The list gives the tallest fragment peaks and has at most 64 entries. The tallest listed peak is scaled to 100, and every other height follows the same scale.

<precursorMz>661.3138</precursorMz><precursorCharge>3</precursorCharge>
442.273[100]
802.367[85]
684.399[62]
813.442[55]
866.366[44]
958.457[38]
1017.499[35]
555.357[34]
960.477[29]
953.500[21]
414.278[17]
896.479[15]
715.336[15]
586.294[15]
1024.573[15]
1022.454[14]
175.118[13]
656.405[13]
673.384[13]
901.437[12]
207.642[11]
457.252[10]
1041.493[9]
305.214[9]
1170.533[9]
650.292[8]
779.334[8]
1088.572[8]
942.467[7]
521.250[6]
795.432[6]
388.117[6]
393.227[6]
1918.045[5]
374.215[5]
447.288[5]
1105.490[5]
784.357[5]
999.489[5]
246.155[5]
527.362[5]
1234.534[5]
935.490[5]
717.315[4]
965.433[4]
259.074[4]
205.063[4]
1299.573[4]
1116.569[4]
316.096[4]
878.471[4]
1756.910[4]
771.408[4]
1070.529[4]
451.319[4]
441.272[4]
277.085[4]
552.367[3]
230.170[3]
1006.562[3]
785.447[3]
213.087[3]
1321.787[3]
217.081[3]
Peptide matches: {"[TMTpro]-HLEEM[Oxidation]GVSEEM[Oxidation]QAR": 0.99}
Modified residues: a TMTpro tag on the N-terminus, oxidation on M5 and oxidation on M11
Elemental formula: C74[13C]7H133N21[15N]2O30S2
Theoretical neutral mass: 1980.9206 Da
Precursor mass error: -0.5 ppm
Share of listed intensity explained: 84%
From protein: Prostacyclin synthase (Ptgis, O35074)
Measured neutral mass: 1980.920 Da
Residues whose order the peaks leave open: none
Assigned peaks:
175.118 y(1)+
246.155 y(2)+
374.215 y(3)+
521.250 y(4)+
650.292 y(5)+
779.334 y(6)+
866.366 y(7)+
965.433 y(8)+
1022.454 y(9)+
442.273 b(1)+
555.357 b(2)+
684.399 b(3)+
813.442 b(4)+
960.477 b(5)+
1017.499 b(6)+
1116.569 b(7)+
457.252 y(4)-CH4SO+
586.294 y(5)-CH4SO+
715.336 y(6)-CH4SO+
802.367 y(7)-CH4SO+
901.437 y(8)-CH4SO+
958.457 y(9)-CH4SO+
1105.490 y(10)-CH4SO+
1234.534 y(11)-CH4SO+
795.432 b(4)-H2O+
896.479 b(5)-CH4SO+
942.467 b(5)-H2O+
953.500 b(6)-CH4SO+
999.489 b(6)-H2O+
414.278 a(1)+
527.362 a(2)+
656.405 a(3)+
785.447 a(4)+
1088.572 a(7)+
205.063 internal-M[Oxidation]G
217.081 internal-SE
259.074 internal-EM[Oxidation]-H2O
277.085 internal-EM[Oxidation]
305.214 intact tag

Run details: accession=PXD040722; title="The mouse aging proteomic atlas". Taxonomy: Mus musculus. The proteins had been digested by trypsin. Spectrometer: Orbitrap Fusion Lumos.